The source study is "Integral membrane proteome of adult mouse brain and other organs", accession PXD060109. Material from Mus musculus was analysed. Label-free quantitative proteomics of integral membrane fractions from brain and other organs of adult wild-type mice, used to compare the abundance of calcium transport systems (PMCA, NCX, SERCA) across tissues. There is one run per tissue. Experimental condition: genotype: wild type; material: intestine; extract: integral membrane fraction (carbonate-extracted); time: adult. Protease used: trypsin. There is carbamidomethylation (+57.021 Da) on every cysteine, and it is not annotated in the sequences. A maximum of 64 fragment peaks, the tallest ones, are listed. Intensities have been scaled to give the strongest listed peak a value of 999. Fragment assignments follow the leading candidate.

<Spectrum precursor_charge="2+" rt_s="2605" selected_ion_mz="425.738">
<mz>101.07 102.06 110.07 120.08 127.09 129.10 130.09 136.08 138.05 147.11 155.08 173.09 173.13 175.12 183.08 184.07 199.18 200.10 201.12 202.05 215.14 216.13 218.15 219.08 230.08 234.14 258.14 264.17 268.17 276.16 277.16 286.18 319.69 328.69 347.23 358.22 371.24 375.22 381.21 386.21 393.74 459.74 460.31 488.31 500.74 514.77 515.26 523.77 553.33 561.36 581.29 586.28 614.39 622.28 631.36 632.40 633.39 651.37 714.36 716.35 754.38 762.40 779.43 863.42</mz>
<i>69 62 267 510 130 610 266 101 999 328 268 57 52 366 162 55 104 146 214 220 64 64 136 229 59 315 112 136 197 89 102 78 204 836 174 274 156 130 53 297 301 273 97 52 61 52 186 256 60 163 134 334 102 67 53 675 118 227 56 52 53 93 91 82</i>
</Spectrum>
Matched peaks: 129.10 (y1-18) | 130.09 (y1-17) | 147.11 (y1) | 155.08 (b2-64) | 216.13 (y2-18) | 219.08 (b2) | 234.14 (y2) | 268.17 (int(ATL-18)) | 286.18 (int(ATL)) | 347.23 (y3) | 381.21 (y7-18(2+)) | 393.74 (p-64(2+)) | 460.31 (y4) | 553.33 (b6-64) | 561.36 (y5) | 614.39 (y6-18) | 632.40 (y6) | 779.43 (y7)
Suggested sequence: AM[+15.9949]ATLLSK
Confidence in the match: high
Mods: oxidation on M2
Share of listed intensity explained: 33%
Bonds covered: 7 of 7
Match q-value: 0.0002
Order not shown by the fragments: none